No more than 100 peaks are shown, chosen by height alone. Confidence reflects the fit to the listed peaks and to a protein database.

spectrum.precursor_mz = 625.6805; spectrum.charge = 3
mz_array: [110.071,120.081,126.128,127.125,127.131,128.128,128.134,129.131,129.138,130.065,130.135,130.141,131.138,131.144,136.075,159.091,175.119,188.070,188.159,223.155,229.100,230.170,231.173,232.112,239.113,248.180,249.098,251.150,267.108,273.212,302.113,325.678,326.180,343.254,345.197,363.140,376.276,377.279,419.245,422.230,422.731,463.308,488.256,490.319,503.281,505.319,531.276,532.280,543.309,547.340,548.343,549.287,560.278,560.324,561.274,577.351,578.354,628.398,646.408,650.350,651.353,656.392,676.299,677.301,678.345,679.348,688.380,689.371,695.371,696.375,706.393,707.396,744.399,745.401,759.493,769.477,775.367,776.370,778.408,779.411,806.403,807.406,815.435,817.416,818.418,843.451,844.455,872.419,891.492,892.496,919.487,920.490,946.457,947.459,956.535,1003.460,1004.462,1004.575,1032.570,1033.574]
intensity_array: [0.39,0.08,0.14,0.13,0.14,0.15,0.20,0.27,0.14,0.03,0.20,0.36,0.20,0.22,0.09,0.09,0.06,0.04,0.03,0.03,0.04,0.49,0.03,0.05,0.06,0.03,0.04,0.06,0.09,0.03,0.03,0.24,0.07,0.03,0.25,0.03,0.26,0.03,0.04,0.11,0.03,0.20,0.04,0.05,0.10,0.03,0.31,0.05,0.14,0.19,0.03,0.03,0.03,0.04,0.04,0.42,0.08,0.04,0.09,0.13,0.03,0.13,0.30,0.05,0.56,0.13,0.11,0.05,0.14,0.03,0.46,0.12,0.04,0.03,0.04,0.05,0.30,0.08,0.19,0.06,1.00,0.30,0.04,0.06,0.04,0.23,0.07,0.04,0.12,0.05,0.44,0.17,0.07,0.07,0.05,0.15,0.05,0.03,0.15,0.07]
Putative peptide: [TMT6plex]-DWFQLLHENSK[TMT6plex] - very likely, 90%
Modifications: a TMT 6/10/11-plex tag on the N-terminus and a TMT 6/10/11-plex tag on K11
Chemical formula: C81[13C]8H133N19[15N]2O23
Monoisotopic mass: 1874.0092 Da
Backbone bonds with an ion: 10 of 10
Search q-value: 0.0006
Ion assignments:
  376.276 y1
  463.308 y2
  577.351 y3
  706.393 y4
  843.451 y5
  422.230 y5++
  956.535 y6
  345.197 b1
  531.276 b2
  678.345 b3
  806.403 b4
  919.487 b5
  1032.570 b6
  223.155 y2-H2O++
  560.324 y3-NH3
  688.380 y4-H2O
  689.371 y4-NH3
  503.281 a2
  650.350 a3
  778.408 a4
  891.492 a5
  1004.575 a6
  239.113 int HE-CO
  249.098 int HE-H2O
  251.150 int LH
  267.108 int HE
  110.071 Imm-H
  120.081 Imm-F
  159.091 Imm-W
  230.170 cleaved tag
  126.128 reporter ion
  127.125 reporter ion
  127.131 reporter ion
  128.128 reporter ion
  128.134 reporter ion
  129.131 reporter ion
  129.138 reporter ion
  130.135 reporter ion
  130.141 reporter ion
  131.138 reporter ion
  131.144 reporter ion
  231.173 cleaved tag M+1
  377.279 y1 M+1
  422.731 y5++ M+1
  532.280 b2 M+1
  578.354 y3 M+1
  651.353 a3 M+1
  679.348 b3 M+1
  707.396 y4 M+1
  779.411 a4 M+1
  807.406 b4 M+1
  844.455 y5 M+1
  892.496 a5 M+1
  920.490 b5 M+1
  1033.574 b6 M+1

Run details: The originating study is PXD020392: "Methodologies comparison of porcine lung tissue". Sample: Sus scrofa domesticus. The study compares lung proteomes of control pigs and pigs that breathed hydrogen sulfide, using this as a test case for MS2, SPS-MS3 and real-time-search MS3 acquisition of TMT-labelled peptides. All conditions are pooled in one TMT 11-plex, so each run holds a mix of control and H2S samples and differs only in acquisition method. Conditions of this sample: material: lung tissue; tmt mix: control and hydrogen sulfide inhalation lung samples; fraction: fraction 4. Digestion protease: trypsin. Instrument used: Orbitrap Fusion Lumos. Fragmentation used: HCD.